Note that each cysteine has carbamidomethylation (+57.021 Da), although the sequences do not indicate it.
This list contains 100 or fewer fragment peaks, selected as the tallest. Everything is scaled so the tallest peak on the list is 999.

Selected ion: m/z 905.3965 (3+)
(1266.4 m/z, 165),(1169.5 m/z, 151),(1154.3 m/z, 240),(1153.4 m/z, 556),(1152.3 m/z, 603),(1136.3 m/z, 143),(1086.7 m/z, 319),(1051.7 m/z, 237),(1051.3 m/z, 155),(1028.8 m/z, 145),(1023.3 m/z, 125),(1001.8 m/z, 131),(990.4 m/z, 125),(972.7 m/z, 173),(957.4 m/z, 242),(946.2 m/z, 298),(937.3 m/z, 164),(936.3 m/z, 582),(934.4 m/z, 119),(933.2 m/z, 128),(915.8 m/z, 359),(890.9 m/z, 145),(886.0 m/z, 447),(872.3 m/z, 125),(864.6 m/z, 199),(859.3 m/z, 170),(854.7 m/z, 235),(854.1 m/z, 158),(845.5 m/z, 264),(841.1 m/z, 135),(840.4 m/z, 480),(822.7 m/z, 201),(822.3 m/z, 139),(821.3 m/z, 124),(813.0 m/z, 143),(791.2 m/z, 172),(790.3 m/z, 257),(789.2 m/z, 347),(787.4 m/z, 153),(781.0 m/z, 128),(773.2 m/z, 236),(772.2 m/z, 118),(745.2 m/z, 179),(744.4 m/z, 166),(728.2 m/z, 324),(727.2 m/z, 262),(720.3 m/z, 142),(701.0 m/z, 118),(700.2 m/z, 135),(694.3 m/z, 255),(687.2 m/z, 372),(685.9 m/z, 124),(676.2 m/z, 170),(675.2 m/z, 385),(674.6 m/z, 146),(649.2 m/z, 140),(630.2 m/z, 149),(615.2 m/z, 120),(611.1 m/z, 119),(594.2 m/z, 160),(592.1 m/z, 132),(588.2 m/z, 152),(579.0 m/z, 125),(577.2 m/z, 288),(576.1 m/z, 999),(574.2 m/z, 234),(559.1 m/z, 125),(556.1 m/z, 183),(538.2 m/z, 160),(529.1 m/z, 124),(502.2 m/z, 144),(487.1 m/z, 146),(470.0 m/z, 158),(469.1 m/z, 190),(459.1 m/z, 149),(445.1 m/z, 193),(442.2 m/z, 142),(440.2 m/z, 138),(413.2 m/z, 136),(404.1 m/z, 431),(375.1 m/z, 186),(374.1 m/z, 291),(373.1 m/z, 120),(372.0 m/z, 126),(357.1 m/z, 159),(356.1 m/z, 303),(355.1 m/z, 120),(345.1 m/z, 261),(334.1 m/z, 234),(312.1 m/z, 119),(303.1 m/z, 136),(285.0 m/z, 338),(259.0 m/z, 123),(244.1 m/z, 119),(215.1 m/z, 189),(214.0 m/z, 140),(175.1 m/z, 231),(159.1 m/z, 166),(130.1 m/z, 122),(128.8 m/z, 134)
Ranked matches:
* SNTAIEEIEEADM[Oxidation]ITDFNVGDNDR (secure, 99%)
Formula: C110H172N30O48S
Monoisotopic mass: 2713.1661 Da
Share of listed intensity explained: 38%
Bond coverage: 12 of 23
From protein: peptidylprolyl isomerase (Tery_2705, Q111D0)
Precursor neutral mass: 2713.168 Da
Residues the ladder does not order: S1-T3, I8-I14, G20-D21, N22-D23
Explained peaks:
- y5, 576.1
- y10, 1152.3
- y8, 936.3
- y10 iso1, 1153.4
- b8-H2O, 840.4
- y3, 404.1
- y6, 675.2
- y7, 789.2
- b3-H2O, 285.0
- b7-NH3, 728.2
- b4-H2O, 356.1
- b4, 374.1
- y5 iso1, 577.2
- b7-H2O, 727.2
- y1, 175.1
- b7, 745.2
- y6 iso1, 676.2
- y8 iso1, 937.3
- y9, 1051.3
- a6, 588.2
- b11-H2O, 1169.5
- b5, 487.1
- b3, 303.1
- y5-NH3, 559.1
- y7-NH3, 772.2

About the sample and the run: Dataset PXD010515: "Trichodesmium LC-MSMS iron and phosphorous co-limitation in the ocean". The sample is from Trichodesmium erythraeum IMS101. Recorded for this sample: strain: IMS101. Proteolytic enzyme: trypsin. Instrument for these spectra: Orbitrap Fusion. Fragment masses are of low resolution, good to about 0.5 m/z.